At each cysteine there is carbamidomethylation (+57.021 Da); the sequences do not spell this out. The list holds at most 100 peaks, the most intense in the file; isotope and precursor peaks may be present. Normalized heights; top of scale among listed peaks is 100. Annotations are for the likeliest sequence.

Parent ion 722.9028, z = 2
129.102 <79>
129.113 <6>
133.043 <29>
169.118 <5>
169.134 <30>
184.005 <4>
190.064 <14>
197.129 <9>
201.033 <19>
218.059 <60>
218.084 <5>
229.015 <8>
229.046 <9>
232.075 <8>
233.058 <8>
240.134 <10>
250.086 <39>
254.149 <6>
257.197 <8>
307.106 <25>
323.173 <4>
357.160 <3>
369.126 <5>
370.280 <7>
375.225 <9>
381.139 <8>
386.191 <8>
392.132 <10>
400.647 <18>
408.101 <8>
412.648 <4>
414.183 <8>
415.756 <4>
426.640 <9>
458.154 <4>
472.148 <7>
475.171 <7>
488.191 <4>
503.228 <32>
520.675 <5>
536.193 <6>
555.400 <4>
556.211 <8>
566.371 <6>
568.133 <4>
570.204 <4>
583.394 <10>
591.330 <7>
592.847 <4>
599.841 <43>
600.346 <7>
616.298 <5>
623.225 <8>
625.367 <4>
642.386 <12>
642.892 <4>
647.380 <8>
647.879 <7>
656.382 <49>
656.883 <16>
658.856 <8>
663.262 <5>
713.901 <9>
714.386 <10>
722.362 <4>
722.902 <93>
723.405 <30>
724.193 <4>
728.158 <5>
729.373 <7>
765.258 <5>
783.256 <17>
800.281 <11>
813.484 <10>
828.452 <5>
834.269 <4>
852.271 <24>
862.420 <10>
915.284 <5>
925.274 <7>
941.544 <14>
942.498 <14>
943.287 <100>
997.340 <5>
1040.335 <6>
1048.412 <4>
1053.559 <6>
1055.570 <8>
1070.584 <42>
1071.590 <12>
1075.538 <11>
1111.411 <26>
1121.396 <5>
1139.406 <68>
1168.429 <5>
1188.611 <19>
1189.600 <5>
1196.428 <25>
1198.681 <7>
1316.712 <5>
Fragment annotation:
ion	m/z
y3	375.225
y7	862.420
y9	1075.538
y10	1188.611
y11	1316.712
y11++	658.856
b2	257.197
b3	370.280
b5	583.394
b7	813.484
b8	941.544
b9	1070.584
b10	1198.681
b10++	599.841
b11++	656.382
b5-NH3	566.371
b9-NH3	1053.559
b10-NH3++	591.330
b11-H2O++	647.380
a5	555.400
parent-H2O++	713.901
parent-NH3++	714.386
parent++	722.902
b10++ M+1	600.346
b11-H2O++ M+1	647.879
b11++ M+1	656.883
parent++ M+1	723.405
b9 M+1	1071.590
Possible sequences: {"KKLNVTEQEKID": 0.99}
PTMs: none
Molecular formula: C62H109N17O22
Calculated mass: 1443.7933 Da
Error: -1.6 ppm
Share of listed intensity explained: 33%
Source protein: Alpha-enolase (ENO1, P06733)
Protein positions: 80-91
Organism: Homo sapiens
Neutral mass: 1443.791 Da
Probably mixed in: KSCCSCCPVGCA (2+, m/z 723.26): y2 250.086, y3 307.106, y5 503.228, b4 536.193, b5 623.225, y6 663.262, b6 783.256, b7 943.287, b9 1139.406, b10 1196.428

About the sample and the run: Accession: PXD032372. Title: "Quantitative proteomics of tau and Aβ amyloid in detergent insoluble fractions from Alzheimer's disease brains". Sample organism: Homo sapiens. Recorded for this sample: material: frontal cortex; clinical group: Alzheimer's disease. The protein sample was treated with Lys-N for digestion. The fragmentation method was HCD, and the measurements were made on Orbitrap Eclipse.